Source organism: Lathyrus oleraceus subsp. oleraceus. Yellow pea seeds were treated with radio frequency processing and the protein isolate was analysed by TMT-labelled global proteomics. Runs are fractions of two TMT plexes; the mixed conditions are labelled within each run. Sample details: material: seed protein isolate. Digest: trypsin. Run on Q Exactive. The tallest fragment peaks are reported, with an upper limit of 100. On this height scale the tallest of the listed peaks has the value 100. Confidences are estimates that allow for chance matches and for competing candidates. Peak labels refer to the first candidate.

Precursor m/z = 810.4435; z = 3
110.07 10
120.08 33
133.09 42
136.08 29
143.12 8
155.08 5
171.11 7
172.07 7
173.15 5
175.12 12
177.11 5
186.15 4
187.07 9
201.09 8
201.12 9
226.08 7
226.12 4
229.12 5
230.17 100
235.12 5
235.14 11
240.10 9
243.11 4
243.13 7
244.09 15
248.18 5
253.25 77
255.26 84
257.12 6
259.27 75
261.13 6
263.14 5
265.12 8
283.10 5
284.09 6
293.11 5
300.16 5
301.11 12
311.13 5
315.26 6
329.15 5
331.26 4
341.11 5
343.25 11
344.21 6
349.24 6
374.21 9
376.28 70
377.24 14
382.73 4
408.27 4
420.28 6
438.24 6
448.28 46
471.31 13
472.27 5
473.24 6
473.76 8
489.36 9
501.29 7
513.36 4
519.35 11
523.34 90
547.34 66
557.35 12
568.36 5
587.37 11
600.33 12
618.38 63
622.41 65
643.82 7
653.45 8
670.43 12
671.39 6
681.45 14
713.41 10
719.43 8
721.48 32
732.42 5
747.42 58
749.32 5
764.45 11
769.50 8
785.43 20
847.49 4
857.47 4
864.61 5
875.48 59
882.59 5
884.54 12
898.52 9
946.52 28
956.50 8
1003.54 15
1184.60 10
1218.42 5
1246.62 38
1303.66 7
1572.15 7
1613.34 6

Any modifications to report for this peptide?
Affirmative: a TMT 6/10/11-plex tag on the N-terminus and a TMT 6/10/11-plex tag on K18.

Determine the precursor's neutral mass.
Multiplying (m/z − 1.00728) by 3 gives a neutral mass of 2428.309 Da.

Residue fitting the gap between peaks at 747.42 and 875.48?
The residue matching the gap of 128.06 is glutamine (Q), residue mass 128.06.

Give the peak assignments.
intact tag = 230.17, y2 = 523.34, y1 = 376.28, b3 = 547.34, y3 = 622.41, b4 = 618.38, b6 = 875.48, b5 = 747.42, b2 = 448.28, b10 = 1246.62, Imm-F = 120.08, y4 = 721.48, Imm-Y = 136.08, b7 = 946.52, b8 = 1003.54, internal NE = 244.09, b1 = 377.24, internal GNE = 301.11, y5 = 884.54, internal YV-CO = 235.14, a3 = 519.35, internal EG = 187.07, internal EY-CO = 265.12, internal AV-CO = 143.12, a5 = 719.43, internal AE = 201.09, internal AV = 171.11, internal LE = 243.13, internal NE-H2O = 226.08, internal GN = 172.07, internal QAG = 257.12, a1 = 349.24, a2 = 420.28, internal YV = 263.14, internal EY = 293.11, internal AEQ-H2O = 311.13, internal VAE = 300.16, internal GNE-H2O = 283.10, internal AEQ = 329.15, a6 = 847.49, internal AGN = 243.11, b6-H2O = 857.47

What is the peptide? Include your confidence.
(+229.16)-FAVAEQAGNEGLEYVVFK(+229.16) - 0.99

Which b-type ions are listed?
b1, b2, b3, b4, b5, b6, b7, b8 and b10.

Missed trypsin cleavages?
There are none.